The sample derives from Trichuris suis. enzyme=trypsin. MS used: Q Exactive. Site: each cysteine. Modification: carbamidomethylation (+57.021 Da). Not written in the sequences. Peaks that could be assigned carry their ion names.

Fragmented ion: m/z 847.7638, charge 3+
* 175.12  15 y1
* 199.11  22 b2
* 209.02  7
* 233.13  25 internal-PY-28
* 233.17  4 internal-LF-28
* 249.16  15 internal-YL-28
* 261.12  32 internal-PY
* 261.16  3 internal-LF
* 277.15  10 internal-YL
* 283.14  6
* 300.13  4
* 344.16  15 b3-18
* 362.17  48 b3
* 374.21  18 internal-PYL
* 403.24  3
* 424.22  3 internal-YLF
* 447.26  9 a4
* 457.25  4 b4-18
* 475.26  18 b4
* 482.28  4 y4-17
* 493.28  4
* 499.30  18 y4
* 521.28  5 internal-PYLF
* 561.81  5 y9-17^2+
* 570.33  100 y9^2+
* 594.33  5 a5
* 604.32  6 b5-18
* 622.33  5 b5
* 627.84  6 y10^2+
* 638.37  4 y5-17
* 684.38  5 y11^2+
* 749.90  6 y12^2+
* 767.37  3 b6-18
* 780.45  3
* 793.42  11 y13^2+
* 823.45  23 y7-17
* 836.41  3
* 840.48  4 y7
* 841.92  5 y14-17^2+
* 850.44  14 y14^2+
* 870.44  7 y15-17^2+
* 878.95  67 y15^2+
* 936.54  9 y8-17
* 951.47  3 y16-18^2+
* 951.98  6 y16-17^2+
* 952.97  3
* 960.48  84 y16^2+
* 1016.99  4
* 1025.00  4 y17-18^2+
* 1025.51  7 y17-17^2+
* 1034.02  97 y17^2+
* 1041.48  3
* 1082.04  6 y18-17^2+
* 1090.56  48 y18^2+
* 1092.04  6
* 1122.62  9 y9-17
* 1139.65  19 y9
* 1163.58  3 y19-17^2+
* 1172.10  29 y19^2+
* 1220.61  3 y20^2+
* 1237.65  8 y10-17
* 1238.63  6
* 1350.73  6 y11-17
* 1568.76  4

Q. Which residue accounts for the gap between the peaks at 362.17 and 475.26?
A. Gap of 113.09 observed, consistent with residue mass 113.08 for leucine or isoleucine (L/I).

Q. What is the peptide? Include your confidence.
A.
  TPYLFYGNSMLDWIGQRPNLR, secure

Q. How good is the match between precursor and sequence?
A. m/z calculated: 847.7618. Resulting error: +2.4 ppm.